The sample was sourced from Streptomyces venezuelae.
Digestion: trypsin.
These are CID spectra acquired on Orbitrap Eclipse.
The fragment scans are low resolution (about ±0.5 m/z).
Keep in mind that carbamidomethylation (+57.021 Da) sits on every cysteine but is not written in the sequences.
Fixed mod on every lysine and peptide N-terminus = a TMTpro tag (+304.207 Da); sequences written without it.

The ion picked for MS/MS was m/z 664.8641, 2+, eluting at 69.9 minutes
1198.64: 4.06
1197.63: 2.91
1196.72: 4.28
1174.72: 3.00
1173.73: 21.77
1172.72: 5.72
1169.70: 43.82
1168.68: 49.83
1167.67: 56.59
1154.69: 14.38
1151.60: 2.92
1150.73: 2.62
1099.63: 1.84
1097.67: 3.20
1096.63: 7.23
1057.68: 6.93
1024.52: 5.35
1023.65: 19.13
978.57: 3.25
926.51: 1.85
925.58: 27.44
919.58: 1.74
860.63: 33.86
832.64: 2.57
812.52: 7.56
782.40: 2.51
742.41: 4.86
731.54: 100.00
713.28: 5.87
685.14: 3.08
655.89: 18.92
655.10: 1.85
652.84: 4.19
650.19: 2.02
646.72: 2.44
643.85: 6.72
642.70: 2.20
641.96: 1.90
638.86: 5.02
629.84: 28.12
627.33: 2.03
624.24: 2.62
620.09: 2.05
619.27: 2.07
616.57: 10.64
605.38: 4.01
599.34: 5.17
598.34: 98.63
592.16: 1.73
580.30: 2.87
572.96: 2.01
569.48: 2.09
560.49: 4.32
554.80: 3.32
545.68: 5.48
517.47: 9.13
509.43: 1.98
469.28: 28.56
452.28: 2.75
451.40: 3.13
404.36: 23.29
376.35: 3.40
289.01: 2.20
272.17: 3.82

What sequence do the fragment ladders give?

A precursor at m/z 664.8641 with charge 2+ means a neutral mass of 1327.714 Da.

The y series is read from the C-terminus and starts from water plus a proton (19.018):
y(n) 469.28: +450.26 = an unresolved gap
y(n) 598.34: +129.06 = E
y(n) 713.28: +114.94 = D
y(n) 812.52: +99.24 = V
y(n) 925.58: +113.06 = L/I
Final y -> MH+: 403.14 = V with the terminal +304.21

b series | from N-terminus | start H+ (1.007):
b1 404.36: +403.35 = V with the terminal +304.21
b2 517.47: +113.11 = L/I
b3 616.57: +99.10 = V
b4 731.54: +114.97 = D
b5 860.63: +129.09 = E
b6 1023.65: +163.02 = Y
b7 1154.69: +131.04 = M
Interval from the last b ion to the full peptide (MH+ less H2O): 156.02 = R

The matched peptide reads VLVDEYMR and has a calculated mass of 1327.713 Da. The mass differences alone cannot distinguish L from I.

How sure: 99%
Ions assigned: y3 (469.28), y4 (598.34), y5 (713.28), y6 (812.52), y7 (925.58), b1 (404.36), b2 (517.47), b3 (616.57), b4 (731.54), b5 (860.63), b6 (1023.65), b7 (1154.69), y4-H2O (580.30), a1 (376.35), p-H2O²⁺ (655.89), y4+i (599.34), y7+i (926.51), b6+i (1024.52)